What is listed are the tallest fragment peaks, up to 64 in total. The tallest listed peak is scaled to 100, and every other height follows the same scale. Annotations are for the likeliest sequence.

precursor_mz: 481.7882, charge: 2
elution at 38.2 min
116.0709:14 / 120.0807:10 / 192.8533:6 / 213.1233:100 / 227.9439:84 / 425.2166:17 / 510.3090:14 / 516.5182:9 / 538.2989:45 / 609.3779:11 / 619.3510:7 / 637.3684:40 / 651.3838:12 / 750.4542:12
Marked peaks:
mz,ion
116.07,y1+
213.12,y2+
425.22,b4+
538.30,b5+
609.38,a6+
619.35,b6-H2O+
637.37,b6+
750.45,b7+
Putative peptide: VTSHLVLPP, 99%
Formula: C45H75N11O12 | Theoretical neutral mass: 961.5597 Da | Matched intensity: 64% | Cleavages seen: 5 of 8 | Species: Heterocephalus glaber | Residues the ladder does not order: V1-H4

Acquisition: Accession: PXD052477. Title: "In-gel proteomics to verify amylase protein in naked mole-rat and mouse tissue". Species in the dataset: Mus musculus and Heterocephalus glaber. Sample details: extract: in-gel tryptic digest. The digestion used trypsin. Spectra from Orbitrap Exploris 480, fragmentation method HCD.